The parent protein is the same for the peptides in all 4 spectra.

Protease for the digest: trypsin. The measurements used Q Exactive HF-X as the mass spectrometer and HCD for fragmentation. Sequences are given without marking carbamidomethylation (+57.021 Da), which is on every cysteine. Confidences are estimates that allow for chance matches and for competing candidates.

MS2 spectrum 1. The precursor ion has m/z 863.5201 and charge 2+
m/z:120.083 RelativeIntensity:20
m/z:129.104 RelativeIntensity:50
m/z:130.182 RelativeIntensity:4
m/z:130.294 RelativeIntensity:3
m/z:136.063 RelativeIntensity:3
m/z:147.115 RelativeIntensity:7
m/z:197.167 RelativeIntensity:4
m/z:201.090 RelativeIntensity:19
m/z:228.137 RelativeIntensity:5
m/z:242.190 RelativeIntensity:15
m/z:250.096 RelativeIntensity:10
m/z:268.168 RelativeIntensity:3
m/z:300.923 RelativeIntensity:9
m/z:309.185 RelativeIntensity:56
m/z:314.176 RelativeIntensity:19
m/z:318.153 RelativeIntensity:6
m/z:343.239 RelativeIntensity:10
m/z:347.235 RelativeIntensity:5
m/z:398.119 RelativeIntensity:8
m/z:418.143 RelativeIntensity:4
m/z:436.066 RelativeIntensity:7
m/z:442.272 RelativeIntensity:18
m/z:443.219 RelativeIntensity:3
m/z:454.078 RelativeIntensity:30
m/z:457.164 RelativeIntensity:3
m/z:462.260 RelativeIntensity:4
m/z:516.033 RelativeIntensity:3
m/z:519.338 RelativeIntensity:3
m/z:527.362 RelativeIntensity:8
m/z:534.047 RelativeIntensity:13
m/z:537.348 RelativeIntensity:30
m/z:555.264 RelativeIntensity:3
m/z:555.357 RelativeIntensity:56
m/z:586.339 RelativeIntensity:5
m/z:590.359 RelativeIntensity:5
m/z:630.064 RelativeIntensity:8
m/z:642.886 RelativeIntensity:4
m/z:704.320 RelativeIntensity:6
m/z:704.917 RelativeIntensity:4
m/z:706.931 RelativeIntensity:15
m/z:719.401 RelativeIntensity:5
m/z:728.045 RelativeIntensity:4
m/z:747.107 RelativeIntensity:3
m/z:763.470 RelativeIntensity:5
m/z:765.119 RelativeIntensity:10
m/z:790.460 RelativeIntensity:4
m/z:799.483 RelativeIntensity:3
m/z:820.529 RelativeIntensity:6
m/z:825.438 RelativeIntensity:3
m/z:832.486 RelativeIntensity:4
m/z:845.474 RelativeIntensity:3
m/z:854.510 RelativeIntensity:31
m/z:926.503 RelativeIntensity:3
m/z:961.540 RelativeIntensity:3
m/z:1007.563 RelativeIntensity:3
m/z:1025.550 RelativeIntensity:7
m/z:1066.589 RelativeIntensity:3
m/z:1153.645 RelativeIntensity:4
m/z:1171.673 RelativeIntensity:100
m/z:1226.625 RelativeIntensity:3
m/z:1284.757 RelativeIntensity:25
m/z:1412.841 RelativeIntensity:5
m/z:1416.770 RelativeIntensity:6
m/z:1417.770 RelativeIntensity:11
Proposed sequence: EAIKLPIEIEKDTVK
Chance of being right: 0.90
Alternative assignments: n/a
Peaks accounted for: [(1171.673, "y10"), (555.357, "b5"), (129.104, "y1-H2O"), (854.510, "parent-H2O++"), (537.348, "b5-H2O"), (1284.757, "y11"), (201.090, "b2"), (314.176, "b3"), (442.272, "b4"), (242.190, "int IK"), (706.931, "y12++"), (527.362, "a5"), (147.115, "y1"), (586.339, "y10++"), (1412.841, "y12"), (347.235, "y3"), (590.359, "y5"), (719.401, "y6"), (763.470, "y13++"), (462.260, "y4"), (832.486, "y7"), (790.460, "b14++"), (642.886, "y11++"), (961.540, "y8")]

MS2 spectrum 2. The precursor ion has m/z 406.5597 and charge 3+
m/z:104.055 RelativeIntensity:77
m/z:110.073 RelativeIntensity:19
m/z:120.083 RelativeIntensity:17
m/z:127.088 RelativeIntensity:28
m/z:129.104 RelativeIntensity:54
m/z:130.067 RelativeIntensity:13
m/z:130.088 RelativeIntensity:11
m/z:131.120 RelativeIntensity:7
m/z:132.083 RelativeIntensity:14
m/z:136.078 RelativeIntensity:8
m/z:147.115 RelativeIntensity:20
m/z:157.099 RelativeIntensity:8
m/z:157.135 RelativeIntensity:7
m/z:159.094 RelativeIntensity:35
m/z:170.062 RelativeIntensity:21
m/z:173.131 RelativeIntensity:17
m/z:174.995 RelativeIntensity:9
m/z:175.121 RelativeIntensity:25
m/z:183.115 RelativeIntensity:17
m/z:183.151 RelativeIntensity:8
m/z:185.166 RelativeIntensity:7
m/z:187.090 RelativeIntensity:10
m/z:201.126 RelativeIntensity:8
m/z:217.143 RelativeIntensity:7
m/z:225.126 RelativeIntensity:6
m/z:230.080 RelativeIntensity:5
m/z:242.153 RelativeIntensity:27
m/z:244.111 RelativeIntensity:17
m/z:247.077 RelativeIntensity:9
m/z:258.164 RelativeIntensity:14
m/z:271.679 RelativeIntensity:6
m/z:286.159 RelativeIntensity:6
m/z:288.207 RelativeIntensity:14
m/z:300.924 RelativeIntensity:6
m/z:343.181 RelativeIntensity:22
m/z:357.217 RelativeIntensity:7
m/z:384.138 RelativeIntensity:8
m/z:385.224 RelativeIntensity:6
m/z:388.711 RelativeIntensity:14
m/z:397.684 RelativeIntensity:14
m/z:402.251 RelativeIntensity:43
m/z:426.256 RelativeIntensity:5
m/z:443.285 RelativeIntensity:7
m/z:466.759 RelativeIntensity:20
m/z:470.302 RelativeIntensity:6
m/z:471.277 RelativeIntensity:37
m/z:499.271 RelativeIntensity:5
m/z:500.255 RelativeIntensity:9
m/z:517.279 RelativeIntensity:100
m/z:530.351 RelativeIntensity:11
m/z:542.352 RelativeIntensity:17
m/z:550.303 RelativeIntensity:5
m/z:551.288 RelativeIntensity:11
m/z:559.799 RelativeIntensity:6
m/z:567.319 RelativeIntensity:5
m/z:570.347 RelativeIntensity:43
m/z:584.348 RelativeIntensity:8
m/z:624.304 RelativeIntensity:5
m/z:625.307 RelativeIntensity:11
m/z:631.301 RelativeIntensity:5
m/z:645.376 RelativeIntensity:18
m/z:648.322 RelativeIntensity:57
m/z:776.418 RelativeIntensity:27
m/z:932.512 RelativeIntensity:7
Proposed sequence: KVWGVMDNLR
Chance of being right: 0.99
Alternative assignments: n/a
Peaks accounted for: [(517.279, "y4"), (104.055, "imm(M)"), (648.322, "y5"), (129.104, "int GV-CO"), (570.347, "b5"), (402.251, "y3"), (471.277, "b4"), (159.094, "imm(W)"), (175.121, "y1"), (343.181, "int VWG"), (244.111, "int WG"), (542.352, "a5"), (258.164, "int VW-CO"), (288.207, "y2"), (500.255, "y4-NH3"), (247.077, "int MD"), (157.099, "int GV"), (443.285, "a4"), (286.159, "int VW"), (385.224, "y3-NH3"), (499.271, "y4-H2O"), (230.080, "int DN"), (631.301, "y5-NH3")]

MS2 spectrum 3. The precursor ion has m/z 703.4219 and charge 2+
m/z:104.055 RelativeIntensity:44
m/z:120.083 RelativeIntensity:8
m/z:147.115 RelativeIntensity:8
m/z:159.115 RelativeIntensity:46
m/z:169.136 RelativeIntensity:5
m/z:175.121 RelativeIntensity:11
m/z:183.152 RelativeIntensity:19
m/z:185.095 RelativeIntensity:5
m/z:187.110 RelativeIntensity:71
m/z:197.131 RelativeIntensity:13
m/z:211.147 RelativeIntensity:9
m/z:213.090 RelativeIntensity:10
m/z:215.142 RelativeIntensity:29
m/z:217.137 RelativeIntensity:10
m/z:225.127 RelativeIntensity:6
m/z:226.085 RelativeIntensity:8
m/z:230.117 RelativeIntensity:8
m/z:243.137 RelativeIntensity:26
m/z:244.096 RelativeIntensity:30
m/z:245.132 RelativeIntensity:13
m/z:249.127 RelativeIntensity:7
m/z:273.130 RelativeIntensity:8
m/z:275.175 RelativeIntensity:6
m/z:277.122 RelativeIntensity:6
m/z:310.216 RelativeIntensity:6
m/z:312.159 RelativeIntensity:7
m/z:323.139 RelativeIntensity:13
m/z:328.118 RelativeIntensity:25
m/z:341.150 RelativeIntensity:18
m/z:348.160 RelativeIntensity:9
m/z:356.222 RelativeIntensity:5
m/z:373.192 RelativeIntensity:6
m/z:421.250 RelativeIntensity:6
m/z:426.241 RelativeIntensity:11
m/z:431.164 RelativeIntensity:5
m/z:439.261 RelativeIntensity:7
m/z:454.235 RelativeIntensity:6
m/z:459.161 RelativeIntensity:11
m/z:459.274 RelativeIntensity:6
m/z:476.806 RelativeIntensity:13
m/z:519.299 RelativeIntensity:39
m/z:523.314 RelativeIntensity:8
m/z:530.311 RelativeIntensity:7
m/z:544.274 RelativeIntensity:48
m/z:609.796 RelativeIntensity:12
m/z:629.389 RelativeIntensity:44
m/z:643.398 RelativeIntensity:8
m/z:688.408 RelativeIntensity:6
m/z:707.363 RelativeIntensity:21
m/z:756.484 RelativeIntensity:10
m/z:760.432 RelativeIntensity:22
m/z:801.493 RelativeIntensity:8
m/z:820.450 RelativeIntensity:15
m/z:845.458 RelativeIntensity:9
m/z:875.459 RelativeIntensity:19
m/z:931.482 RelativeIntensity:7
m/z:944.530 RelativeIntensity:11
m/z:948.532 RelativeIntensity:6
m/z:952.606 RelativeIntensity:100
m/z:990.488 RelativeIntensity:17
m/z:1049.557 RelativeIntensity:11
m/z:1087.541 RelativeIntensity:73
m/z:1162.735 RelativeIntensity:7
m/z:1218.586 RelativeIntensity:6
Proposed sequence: ENPLPVILAGVQR
Chance of being right: 0.99
Alternative assignments: n/a
Peaks accounted for: [(952.606, "y9"), (244.096, "b2"), (341.150, "b3"), (476.806, "y9++"), (323.139, "b3-H2O"), (175.121, "y1"), (426.241, "a4"), (756.484, "y7"), (643.398, "y6"), (226.085, "b2-H2O"), (1162.735, "y11"), (530.311, "y5"), (454.235, "b4"), (310.216, "int LPV"), (459.274, "y4")]
Probable co-eluting peptide: ELLTQLGMPFQK, 2+, precursor 702.89. Ions: y1 147.115, b2 243.137, y2 275.175, b3 356.222, y4 519.299, y6 707.363, y7 820.450, y9 1049.557

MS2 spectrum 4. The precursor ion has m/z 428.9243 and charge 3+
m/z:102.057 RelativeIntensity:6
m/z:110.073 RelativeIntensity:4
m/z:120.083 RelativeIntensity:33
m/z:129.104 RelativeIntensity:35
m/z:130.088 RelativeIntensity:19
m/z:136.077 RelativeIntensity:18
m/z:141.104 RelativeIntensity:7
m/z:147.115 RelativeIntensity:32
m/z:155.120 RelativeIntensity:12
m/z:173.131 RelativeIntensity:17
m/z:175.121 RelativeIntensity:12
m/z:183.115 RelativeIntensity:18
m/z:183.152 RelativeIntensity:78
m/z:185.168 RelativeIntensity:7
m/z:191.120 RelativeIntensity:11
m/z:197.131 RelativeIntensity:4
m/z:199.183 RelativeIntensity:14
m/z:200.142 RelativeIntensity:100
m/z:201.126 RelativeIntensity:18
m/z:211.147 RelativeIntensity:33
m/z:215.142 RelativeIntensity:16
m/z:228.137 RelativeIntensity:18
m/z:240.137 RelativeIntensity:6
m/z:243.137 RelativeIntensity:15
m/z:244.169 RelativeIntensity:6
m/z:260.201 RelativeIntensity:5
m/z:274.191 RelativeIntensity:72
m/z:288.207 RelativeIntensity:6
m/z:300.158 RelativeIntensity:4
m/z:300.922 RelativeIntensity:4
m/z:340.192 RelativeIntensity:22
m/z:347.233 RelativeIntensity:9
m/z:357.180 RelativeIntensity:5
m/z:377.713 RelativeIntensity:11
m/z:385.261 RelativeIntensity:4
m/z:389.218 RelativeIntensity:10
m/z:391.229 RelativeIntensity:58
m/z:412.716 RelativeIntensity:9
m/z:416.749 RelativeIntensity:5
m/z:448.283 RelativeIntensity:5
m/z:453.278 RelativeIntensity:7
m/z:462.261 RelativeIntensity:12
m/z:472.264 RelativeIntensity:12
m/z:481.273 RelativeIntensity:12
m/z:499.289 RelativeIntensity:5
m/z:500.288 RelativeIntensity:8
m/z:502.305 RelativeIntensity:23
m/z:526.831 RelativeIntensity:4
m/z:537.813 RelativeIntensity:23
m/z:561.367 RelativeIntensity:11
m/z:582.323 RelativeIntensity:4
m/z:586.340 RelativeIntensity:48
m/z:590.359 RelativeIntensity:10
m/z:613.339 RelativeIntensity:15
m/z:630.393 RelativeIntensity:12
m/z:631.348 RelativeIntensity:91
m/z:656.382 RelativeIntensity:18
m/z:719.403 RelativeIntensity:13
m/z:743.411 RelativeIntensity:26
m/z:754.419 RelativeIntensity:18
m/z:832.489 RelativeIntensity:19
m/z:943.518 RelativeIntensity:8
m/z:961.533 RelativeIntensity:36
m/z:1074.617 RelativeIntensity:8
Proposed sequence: LPIEIEKDTVK
Chance of being right: 0.99
Alternative assignments: n/a
Peaks accounted for: [(183.152, "a2"), (391.229, "y10+++"), (586.340, "y10++"), (961.533, "y8"), (129.104, "y1-H2O"), (211.147, "b2"), (147.115, "y1"), (537.813, "y9++"), (340.192, "int PIE"), (130.088, "y1-NH3"), (832.489, "y7"), (719.403, "y6"), (481.273, "y8++"), (462.261, "y4"), (472.264, "y8-H2O++"), (590.359, "y5"), (347.233, "y3"), (943.518, "y8-H2O"), (1074.617, "y9"), (453.278, "b4"), (102.057, "imm(E)"), (416.749, "y7++"), (582.323, "int PIEIE")]
Probable co-eluting peptide: ISGVDIPR, 2+, precursor 428.75. Ions: y1 175.121, b2 201.126, y3 385.261, y4 500.288, y6 656.382, y7 743.411

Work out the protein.
Uncharacterized protein (RAK27_14960, A0AAW9K5F7, Carnobacterium maltaromaticum).

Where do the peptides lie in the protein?
KVWGVMDNLR (57-66), EAIKLPIEIEKDTVK (91-105), LPIEIEKDTVK (95-105), ENPLPVILAGVQR (196-208).

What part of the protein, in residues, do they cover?
Of the 359 residues in the protein, the peptides cover 38, or 11%.